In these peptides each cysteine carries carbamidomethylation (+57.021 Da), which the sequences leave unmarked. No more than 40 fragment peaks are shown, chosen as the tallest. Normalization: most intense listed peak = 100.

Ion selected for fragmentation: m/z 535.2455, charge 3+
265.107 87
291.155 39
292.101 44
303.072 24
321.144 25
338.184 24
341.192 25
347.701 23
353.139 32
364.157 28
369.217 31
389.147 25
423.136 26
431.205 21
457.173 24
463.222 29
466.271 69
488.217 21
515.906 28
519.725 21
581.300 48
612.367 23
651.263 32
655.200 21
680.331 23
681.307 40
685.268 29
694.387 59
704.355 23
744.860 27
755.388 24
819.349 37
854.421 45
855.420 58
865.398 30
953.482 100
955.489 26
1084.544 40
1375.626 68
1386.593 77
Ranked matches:
1) DID[-18.0106]GHMVCLDKYR - 0.75
2) D[-18.0106]IDGHMVCLDKYR - 0.05
Assignments (first sequence):
265.107 87 unknown
291.155 39 y4 2+
292.101 44 unknown
303.072 24 unknown
321.144 25 unknown
338.184 24 y2
341.192 25 unknown
347.701 23 y5 2+
353.139 32 unknown
364.157 28 unknown
369.217 31 unknown
389.147 25 internal-CLD
423.136 26 unknown
431.205 21 unknown
457.173 24 unknown
463.222 29 unknown
466.271 69 y3
488.217 21 internal-VCLD
515.906 28 unknown
519.725 21 unknown
581.300 48 y4
612.367 23 unknown
651.263 32 b6
655.200 21 unknown
680.331 23 unknown
681.307 40 unknown
685.268 29 unknown
694.387 59 y5
704.355 23 unknown
744.860 27 y12 2+
755.388 24 unknown
819.349 37 unknown
854.421 45 y6
855.420 58 unknown
865.398 30 unknown
953.482 100 y7
955.489 26 unknown
1084.544 40 y8
1375.626 68 y11
1386.593 77 unknown

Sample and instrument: The sample comes from Mus musculus. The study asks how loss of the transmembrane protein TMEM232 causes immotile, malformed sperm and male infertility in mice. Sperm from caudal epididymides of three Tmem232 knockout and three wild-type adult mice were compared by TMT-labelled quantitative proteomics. Recorded for this sample: material: sperm from caudal epididymis; time: 8 weeks old; multiplexed genotypes: Tmem232 knockout and wild type. Digestion was done with trypsin. Acquired on timsTOF Pro. The software merged each recognised isotope cluster into one peak at charge 1.